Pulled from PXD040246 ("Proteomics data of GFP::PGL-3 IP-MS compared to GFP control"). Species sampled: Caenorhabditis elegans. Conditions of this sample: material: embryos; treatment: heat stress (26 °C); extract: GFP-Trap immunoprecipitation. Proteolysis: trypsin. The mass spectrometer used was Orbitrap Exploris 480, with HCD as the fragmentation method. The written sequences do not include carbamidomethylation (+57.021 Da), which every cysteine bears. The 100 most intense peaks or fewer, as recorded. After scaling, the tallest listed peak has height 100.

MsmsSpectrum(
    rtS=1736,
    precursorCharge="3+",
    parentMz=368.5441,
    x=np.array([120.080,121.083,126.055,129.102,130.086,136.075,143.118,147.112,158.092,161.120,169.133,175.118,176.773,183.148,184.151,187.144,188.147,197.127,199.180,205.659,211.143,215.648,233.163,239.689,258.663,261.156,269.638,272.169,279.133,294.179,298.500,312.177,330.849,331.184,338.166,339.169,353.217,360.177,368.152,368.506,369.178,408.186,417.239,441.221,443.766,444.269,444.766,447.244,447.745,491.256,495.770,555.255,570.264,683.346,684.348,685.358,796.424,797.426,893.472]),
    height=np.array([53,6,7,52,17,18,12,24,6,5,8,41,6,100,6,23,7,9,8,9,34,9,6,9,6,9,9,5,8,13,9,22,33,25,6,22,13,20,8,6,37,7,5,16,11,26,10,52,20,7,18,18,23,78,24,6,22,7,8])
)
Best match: LPPIIEEHR
Certainty: near certain
Close rivals: none close
PTMs: none
Theoretical neutral mass: 1102.6135 Da
Precursor error: -2.7 ppm
Backbone bonds with an ion: 8 of 8
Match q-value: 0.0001
Protein's organism: Caenorhabditis elegans
Observed mass: 1102.610 Da
Residues whose order the peaks leave open: none
Interpreted peaks:
158.092  y1-NH3+
175.118  y1+
183.148  a2+
184.151  a2+ isotope
211.143  b2+
298.500  y7+++
312.177  y2+
330.849  y8+++
331.184  y8+++ isotope
441.221  y3+
447.244  y7++
447.745  y7++ isotope
495.770  y8++
570.264  y4+
683.346  y5+
684.348  y5+ isotope
796.424  y6+
797.426  y6+ isotope
893.472  y7+